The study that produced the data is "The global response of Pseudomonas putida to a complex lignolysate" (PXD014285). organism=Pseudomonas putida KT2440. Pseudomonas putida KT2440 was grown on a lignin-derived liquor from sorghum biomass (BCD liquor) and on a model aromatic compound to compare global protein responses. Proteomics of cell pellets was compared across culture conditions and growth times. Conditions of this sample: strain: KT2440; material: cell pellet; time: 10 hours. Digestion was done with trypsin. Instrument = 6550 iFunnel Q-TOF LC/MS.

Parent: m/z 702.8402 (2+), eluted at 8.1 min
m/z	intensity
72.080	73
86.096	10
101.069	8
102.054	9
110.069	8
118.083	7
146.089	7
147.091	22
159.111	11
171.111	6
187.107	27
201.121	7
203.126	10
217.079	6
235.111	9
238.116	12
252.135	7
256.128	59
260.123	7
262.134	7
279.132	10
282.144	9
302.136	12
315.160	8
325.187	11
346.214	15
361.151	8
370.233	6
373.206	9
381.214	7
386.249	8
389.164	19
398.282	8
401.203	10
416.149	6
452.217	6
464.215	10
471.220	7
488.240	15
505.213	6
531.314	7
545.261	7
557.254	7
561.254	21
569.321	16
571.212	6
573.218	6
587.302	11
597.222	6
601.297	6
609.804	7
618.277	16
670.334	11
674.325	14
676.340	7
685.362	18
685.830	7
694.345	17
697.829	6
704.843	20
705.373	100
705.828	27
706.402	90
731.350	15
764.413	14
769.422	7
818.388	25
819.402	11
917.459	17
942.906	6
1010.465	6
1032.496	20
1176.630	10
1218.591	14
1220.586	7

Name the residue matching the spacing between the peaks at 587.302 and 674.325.
Gap 87.023: serine (S), residue mass 87.032.

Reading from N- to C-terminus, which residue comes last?
Lysine, K.

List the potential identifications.
VSSVDVSLGPDSDK
Match confidence: 99%

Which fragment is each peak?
[(72.080, "imm. V"), (256.128, "b(3)-H2O"), (187.107, "b(2)"), (818.388, "y(8)"), (561.254, "y(5)"), (1032.496, "y(10)"), (389.164, "internal SSVD"), (917.459, "y(9)"), (694.345, "prec-NH3 2+"), (618.277, "y(6)"), (488.240, "b(5)"), (731.350, "y(7)"), (674.325, "b(7)"), (1218.591, "y(12)"), (302.136, "internal SVD"), (587.302, "b(6)"), (159.111, "a(2)"), (86.096, "imm. L/I"), (401.203, "internal SVDV"), (373.206, "b(4)"), (769.422, "b(8)-H2O"), (609.804, "y(12) 2+")]

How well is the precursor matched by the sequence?
Expected m/z 702.8463; deviation -8.6 ppm.